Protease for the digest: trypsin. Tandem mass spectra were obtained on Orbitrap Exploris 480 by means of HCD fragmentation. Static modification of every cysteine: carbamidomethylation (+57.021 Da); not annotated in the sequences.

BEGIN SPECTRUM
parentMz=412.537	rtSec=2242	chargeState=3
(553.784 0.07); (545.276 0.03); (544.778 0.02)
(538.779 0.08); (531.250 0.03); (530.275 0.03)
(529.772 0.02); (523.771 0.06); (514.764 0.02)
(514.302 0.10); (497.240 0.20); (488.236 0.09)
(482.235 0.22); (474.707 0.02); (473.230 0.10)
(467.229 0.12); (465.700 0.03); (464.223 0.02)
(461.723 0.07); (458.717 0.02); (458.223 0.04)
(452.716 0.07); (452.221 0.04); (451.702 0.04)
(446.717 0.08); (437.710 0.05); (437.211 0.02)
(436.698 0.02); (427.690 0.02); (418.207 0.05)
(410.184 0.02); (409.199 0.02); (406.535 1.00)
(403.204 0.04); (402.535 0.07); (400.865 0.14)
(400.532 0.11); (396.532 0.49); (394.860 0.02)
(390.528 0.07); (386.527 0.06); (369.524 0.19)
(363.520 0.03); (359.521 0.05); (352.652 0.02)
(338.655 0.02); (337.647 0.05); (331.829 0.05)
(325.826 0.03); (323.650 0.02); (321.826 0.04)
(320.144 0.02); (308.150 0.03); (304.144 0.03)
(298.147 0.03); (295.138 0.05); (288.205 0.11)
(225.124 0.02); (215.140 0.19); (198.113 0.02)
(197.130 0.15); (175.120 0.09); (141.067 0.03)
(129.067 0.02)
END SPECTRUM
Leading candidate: ELASPVSPELR with a calcium ion in place of two protons (+37.947 Da) (unlocalised)
P(correct): 0.90
Measured neutral mass: 1234.589 Da
Matched peaks:
  175.120 y1
  197.130 internal PV
  215.140 a2
  225.124 b2-H2O
  288.205 y2
  308.150 y8+++
  320.144 y5++
  331.829 y9+++
  369.524 y10+++
  406.535 precursor-H2O+++
  409.199 y7-H2O++
  418.207 y7++
  452.716 y8-H2O++
  461.723 y8++
  488.236 y9-H2O++
  497.240 y9++
  544.778 y10-H2O++
  545.276 y10-H2O++ isotope
  553.784 y10++